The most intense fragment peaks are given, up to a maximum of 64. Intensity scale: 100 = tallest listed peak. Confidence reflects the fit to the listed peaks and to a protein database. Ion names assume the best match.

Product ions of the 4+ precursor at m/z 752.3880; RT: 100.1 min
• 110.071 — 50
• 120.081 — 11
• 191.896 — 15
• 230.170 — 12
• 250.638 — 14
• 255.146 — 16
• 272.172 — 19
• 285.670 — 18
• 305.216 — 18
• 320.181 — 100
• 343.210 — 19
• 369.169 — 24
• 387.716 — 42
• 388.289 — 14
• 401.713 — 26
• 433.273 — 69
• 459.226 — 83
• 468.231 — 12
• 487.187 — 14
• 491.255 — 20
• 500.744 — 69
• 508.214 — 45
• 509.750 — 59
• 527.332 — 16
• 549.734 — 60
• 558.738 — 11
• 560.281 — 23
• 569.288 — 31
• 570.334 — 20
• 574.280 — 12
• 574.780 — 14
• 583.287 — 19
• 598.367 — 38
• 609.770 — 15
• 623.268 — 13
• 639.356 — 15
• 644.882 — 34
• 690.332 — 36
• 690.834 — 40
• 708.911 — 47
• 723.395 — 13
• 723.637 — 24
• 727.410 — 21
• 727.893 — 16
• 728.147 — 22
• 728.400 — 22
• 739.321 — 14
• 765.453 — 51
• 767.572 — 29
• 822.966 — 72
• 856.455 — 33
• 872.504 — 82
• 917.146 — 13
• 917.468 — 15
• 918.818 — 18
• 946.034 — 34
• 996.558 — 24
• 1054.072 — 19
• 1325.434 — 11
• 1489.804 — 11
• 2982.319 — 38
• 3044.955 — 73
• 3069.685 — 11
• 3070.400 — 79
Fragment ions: 272.172: y2 +PR, 343.210: y3 +A, 527.332: y5 +AL, 598.367: y6 +A, 727.410: y7 +E, 856.455: y8 +E, 644.882: y9++ +K[TMTpro], 708.911: y10++ +Q, 765.453: y11++ +L, 822.966: y12++ +D, 872.504: y13++ +V, 946.034: y14++ +F, 996.558: y15++ +T, 1054.072: y16++ +D, 433.273: b1 +[TMTpro]-Q, 570.334: b2 +H, 285.670: b2++, 369.169: b3++ +S[Phospho], 508.214: b5++ +YD, 558.738: b6++ +T, 739.321: b9++ +FVD, 255.146: y2-NH3, 639.356: b3-H3PO4, 320.181: b3-H3PO4++, 401.713: b4-H3PO4++, 459.226: b5-H3PO4++, 509.750: b6-H3PO4++, 549.734: b6-H2O++, 583.287: b7-H3PO4++, 623.268: b7-H2O++, 690.332: b9-H3PO4++, 727.893: precursor-H3PO4++++, 110.071: imm(H), 120.081: imm(F), 305.216: tag ion, 690.834: b9-H3PO4++ M+1, 728.147: precursor-H3PO4++++ M+1, 728.400: precursor-H3PO4++++ M+2
Best candidate: [TMTpro]-QHS[Phospho]YDTFVDLQK[TMTpro]EEAALAPR (0.99)
PTMs: a TMTpro tag on the N-terminus, phosphorylation on S3 and a TMTpro tag on K12
Monoisotopic mass: 3005.5145 Da
Precursor mass error: +2.8 ppm
Explained intensity: 67%
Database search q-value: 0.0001
Protein match: Glutamate receptor ionotropic, NMDA 2B (Grin2b, Q01097)
Organism: Mus musculus
Precursor neutral mass: 3005.523 Da

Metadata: The sample under study is from Mus musculus. Sample conditions: material: whole brain; time: postnatal day 21; extract: phosphopeptide immunoaffinity enrichment. The proteins had been digested by trypsin. Mass spectrometer Orbitrap Fusion, fragmentation HCD.